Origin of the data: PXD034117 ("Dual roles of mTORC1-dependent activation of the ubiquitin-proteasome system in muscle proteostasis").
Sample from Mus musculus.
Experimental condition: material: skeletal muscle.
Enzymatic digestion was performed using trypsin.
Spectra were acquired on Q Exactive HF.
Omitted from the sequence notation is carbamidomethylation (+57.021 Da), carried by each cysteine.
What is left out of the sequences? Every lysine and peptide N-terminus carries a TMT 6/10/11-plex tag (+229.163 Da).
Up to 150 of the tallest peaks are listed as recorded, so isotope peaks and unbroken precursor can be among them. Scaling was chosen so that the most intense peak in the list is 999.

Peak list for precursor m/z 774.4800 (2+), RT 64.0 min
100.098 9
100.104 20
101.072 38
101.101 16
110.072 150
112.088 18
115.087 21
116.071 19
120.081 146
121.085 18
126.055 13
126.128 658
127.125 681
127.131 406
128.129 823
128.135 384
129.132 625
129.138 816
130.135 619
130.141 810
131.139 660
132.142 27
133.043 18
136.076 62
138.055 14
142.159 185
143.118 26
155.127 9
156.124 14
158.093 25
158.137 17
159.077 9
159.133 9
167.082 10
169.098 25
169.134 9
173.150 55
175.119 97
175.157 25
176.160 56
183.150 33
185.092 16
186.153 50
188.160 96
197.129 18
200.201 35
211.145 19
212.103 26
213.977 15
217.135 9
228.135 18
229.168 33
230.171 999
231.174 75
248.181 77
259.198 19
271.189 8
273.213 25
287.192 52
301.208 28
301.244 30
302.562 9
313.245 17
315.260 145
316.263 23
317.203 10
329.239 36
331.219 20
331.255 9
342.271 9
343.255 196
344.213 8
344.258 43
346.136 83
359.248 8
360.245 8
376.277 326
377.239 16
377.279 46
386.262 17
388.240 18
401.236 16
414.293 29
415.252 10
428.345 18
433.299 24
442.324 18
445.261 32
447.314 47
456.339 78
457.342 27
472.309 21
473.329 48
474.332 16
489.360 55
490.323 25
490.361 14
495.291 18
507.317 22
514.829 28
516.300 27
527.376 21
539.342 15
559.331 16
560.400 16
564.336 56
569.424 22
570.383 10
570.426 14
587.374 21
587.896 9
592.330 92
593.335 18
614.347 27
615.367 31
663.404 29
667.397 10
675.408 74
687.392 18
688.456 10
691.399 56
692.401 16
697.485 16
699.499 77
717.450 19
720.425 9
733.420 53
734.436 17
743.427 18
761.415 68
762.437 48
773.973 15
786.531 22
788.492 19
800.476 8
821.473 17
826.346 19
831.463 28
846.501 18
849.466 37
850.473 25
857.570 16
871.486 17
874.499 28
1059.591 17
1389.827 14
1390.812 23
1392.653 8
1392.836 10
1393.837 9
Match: GTGFVASPLLK
ID confidence: probable, 90%
Formula: C67[13C]8H124N14[15N]2O18
Mass error: -2.2 ppm
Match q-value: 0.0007
Protein: Arylsulfatase B (Arsb, P50429)
Stretches of unproven order: P8-L9
Interpreted peaks: 230.17 -> tag ion; 128.13 -> reporter; 129.14 -> reporter; 130.14 -> reporter; 127.13 -> reporter; 131.14 -> reporter; 126.13 -> reporter; 129.13 -> reporter; 130.14 -> reporter; 127.13 -> reporter; 128.14 -> reporter; 376.28 -> y1+; 120.08 -> immonium F; 592.33 -> b4+; 699.50 -> y4+; 231.17 -> tag ion isotope; 564.34 -> a4+; 691.40 -> b5+; 489.36 -> y2+; 287.19 -> b1+; 762.44 -> b6+; 377.28 -> y1+ isotope; 849.47 -> b7+; 445.26 -> b3+; 663.40 -> a5+; 831.46 -> b7-H2O+; 132.14 -> reporter isotope; 850.47 -> b7+ isotope; 786.53 -> y5+; 259.20 -> a1+; 388.24 -> b2+; 121.09 -> immonium F isotope; 593.34 -> b4+ isotope; 734.44 -> a6+; 821.47 -> a7+; 692.40 -> b5+ isotope; 857.57 -> y6+; 490.36 -> y2+ isotope; 360.25 -> a2+; 359.25 -> y1-NH3+